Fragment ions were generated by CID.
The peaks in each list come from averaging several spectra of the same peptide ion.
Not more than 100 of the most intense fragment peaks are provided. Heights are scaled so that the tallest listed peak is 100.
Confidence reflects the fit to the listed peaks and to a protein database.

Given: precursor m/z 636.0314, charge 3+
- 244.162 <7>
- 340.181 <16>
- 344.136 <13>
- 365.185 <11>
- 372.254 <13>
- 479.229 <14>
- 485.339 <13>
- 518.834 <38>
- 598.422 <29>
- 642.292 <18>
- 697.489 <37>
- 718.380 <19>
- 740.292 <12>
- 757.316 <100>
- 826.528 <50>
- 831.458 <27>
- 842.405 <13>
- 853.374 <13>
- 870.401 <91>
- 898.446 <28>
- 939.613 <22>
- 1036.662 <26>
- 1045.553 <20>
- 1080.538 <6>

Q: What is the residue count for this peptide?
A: It has 16 residues.

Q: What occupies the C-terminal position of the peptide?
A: K (lysine).

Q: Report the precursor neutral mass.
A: Result 1905.072 Da; calc: (m/z − 1.00728) × 3.

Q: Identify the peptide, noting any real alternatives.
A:
1. NHINYDIPLEVLIKPK (very high)

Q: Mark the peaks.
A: 244.16: y2, 340.18: internal-PLE, 365.19: b3, 372.25: y3, 479.23: b4, 485.34: y4, 518.83: y9^2, 598.42: y5, 642.29: b5, 697.49: y6, 740.29: b6-NH3, 757.32: b6, 826.53: y7, 842.41: a7, 853.37: b7-NH3, 870.40: b7, 939.61: y8, 1036.66: y9, 1080.54: b9

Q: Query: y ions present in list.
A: y2, y3, y4, y5, y6, y7, y8 and y9.

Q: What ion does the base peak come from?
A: Identity of m/z 757.316: b6 - the first 6 residues (NHINYD), charge 1+.